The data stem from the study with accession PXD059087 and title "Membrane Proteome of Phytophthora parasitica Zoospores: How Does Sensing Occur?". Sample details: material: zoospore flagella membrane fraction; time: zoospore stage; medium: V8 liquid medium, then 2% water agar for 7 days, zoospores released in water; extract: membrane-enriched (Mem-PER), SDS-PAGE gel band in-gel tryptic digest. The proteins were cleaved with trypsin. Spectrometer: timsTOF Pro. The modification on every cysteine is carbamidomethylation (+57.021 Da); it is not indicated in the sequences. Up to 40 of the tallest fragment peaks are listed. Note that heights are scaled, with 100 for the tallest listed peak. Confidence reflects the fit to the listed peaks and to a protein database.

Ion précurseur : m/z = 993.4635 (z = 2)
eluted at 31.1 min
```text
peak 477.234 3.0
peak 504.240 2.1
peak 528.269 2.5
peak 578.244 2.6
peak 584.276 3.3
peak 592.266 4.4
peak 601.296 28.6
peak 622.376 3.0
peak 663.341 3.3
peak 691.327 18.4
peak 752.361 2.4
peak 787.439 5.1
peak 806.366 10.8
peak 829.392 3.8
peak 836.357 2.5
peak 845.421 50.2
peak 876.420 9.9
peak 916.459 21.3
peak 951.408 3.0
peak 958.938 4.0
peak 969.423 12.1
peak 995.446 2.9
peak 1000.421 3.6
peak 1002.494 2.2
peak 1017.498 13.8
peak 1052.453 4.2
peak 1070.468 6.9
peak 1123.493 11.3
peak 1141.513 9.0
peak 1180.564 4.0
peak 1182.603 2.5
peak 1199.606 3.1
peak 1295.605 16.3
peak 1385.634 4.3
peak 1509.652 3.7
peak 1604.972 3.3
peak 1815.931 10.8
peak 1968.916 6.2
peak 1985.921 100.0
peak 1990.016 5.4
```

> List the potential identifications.
AYLEDVDYTAPFPNENK, 0.99

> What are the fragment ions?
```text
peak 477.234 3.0 b4
peak 504.240 2.1 y4
peak 528.269 2.5 unknown
peak 578.244 2.6 unknown
peak 584.276 3.3 y5-17
peak 592.266 4.4 b5
peak 601.296 28.6 y5
peak 622.376 3.0 unknown
peak 663.341 3.3 a6
peak 691.327 18.4 b6
peak 752.361 2.4 unknown
peak 787.439 5.1 unknown
peak 806.366 10.8 b7
peak 829.392 3.8 unknown
peak 836.357 2.5 unknown
peak 845.421 50.2 y7
peak 876.420 9.9 y15^2+
peak 916.459 21.3 y8
peak 951.408 3.0 b8-18
peak 958.938 4.0 unknown
peak 969.423 12.1 b8
peak 995.446 2.9 unknown
peak 1000.421 3.6 unknown
peak 1002.494 2.2 unknown
peak 1017.498 13.8 y9
peak 1052.453 4.2 b9-18
peak 1070.468 6.9 b9
peak 1123.493 11.3 b10-18
peak 1141.513 9.0 b10
peak 1180.564 4.0 y10
peak 1182.603 2.5 unknown
peak 1199.606 3.1 unknown
peak 1295.605 16.3 y11
peak 1385.634 4.3 b12
peak 1509.652 3.7 unknown
peak 1604.972 3.3 unknown
peak 1815.931 10.8 unknown
peak 1968.916 6.2 unknown
peak 1985.921 100.0 parent
peak 1990.016 5.4 unknown
```

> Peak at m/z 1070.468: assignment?
Peak at m/z 1070.468, assigned b9: the first 9 residues (AYLEDVDYT), charge 1+.